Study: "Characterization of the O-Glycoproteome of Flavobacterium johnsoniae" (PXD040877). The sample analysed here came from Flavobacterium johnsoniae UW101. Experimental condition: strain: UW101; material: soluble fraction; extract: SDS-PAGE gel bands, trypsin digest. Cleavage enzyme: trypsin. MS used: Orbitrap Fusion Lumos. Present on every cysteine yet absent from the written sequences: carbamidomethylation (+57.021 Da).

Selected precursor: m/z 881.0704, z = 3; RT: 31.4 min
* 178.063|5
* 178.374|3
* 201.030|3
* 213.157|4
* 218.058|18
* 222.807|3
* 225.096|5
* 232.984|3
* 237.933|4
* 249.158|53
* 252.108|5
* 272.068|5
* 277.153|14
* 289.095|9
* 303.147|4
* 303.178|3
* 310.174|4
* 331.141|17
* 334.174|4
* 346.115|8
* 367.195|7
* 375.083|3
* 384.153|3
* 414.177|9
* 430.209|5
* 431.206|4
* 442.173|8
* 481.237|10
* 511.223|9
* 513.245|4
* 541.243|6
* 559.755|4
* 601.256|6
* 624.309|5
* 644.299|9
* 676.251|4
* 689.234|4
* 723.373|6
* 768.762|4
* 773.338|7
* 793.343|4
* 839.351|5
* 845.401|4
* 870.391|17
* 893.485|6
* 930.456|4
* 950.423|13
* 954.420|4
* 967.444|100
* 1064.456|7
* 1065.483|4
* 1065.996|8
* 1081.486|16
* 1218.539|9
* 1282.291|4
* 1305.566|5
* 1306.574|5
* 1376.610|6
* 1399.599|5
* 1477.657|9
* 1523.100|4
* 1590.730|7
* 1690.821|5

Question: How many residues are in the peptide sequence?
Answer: Peptide length = 23 residues.

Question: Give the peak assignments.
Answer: 213.157 [int. IV], 218.058 [int. GC], 225.096 [int. SH], 249.158 [a2], 252.108 [int. HN], 277.153 [b2], 289.095 [int. CQ], 310.174 [y2], 331.141 [int. LGC], 334.174 [b3], 346.115 [int. GCQ], 367.195 [y3], 430.209 [int. CGIV], 481.237 [y4], 541.243 [y9^2+], 601.256 [y10-NH3^2+], 644.299 [y5], 773.338 [y6], 845.401 [y15^2+], 870.391 [y7], 930.456 [y17^2+], 950.423 [y8-NH3], 967.444 [y8], 1064.456 [y9-NH3], 1065.483 [y19-H2O^2+], 1065.996 [y19-NH3^2+], 1081.486 [y9], 1218.539 [y10], 1305.566 [y11], 1306.574 [y11 iso1], 1376.610 [y12], 1477.657 [y13], 1590.730 [y14]

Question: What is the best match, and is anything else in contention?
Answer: YLGCQCGIVLTASHNPPEYNGYK
P(correct): 0.99

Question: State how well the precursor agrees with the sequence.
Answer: Error -7.8 ppm vs. calculated m/z 881.0773.